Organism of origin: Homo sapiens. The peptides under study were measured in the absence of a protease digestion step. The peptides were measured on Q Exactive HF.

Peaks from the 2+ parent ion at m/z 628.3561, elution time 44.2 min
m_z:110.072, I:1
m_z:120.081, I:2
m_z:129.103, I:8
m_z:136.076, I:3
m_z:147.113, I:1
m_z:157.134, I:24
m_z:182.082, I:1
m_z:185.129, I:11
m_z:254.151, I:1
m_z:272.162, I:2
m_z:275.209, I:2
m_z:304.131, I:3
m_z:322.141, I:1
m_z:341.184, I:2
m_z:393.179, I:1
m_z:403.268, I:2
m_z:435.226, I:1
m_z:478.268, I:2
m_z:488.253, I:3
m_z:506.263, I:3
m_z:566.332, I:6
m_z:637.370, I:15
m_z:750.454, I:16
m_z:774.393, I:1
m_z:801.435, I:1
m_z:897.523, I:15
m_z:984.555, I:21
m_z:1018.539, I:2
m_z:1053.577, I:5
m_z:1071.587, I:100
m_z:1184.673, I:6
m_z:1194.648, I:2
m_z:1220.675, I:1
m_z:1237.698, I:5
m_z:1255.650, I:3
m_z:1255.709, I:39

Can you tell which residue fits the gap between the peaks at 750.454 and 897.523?
The separation is 147.069, consistent with phenylalanine (F) at residue mass 147.068.

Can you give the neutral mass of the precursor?
Neutral mass: 1254.698 Da; formula: (m/z − 1.00728) × 2.

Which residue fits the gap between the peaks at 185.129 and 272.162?
The difference is 87.033, which corresponds to serine (S), residue mass 87.032.

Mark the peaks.
y1 +K 147.113, y2 +K 275.209, y3 +Q 403.268, y4 +Y 566.332, y5 +A 637.370, y6 +I 750.454, y7 +F 897.523, y8 +S 984.555, y9 +S 1071.587, y10 +I 1184.673, b2 +AI 185.129, b3 +S 272.162, b5 +SF 506.263, y1-H2O 129.103, y9-H2O 1053.577, b3-H2O 254.151, b4-H2O 341.184, b5-H2O 488.253, a2 157.134, a5 478.268, precursor 1255.709, internal-SSF-H2O 304.131, internal-SSF 322.141, internal-ISSF 435.226, imm F 120.081, imm Y 136.076

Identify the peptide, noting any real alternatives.
AISSFIAYQKK
Confidence in the match: 99%
Alternatives: none close

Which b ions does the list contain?
b2, b3 and b5.

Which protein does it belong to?
CD99 antigen (CD99, P14209), residues 141 to 151.